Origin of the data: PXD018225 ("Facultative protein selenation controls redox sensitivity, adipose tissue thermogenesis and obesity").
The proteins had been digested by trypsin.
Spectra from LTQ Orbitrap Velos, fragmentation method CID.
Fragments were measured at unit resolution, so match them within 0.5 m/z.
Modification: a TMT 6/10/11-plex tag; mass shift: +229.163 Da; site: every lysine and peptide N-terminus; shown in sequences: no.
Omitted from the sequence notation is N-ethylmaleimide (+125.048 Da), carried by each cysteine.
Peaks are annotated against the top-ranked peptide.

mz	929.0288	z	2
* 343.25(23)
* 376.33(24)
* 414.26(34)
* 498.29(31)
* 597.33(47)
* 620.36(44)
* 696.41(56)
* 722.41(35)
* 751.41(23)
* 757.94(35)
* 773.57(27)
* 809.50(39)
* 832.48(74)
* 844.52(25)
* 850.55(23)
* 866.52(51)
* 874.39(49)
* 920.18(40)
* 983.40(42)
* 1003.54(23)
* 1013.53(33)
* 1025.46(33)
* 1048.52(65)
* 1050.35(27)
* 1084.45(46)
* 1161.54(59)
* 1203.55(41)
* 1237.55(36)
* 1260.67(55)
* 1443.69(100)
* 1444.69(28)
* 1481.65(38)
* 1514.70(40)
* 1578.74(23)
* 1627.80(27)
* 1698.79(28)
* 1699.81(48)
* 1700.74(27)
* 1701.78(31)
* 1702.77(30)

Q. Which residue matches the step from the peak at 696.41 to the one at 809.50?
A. Difference 113.09, in line with leucine or isoleucine (L/I) (residue mass 113.08).

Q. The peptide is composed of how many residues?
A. 12 residues in total.

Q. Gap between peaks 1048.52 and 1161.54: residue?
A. Taking the difference yields 113.02, in agreement with leucine or isoleucine (L/I), residue mass 113.08.

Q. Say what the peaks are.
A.
* 376.33 = y1+
* 620.36 = y3+
* 832.48 = y5+
* 1048.52 = y7+
* 1161.54 = y8+
* 1260.67 = y9+
* 498.29 = b2+
* 597.33 = b3+
* 696.41 = b4+
* 809.50 = b5+
* 1025.46 = b7+
* 1237.55 = b9+
* 1481.65 = b11+
* 920.18 = parent-H2O++

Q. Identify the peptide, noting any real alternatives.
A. MHVVISEPDMIK
Match confidence: high

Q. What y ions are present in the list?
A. y1, y3, y5, y7, y8 and y9.

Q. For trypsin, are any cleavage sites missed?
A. Zero.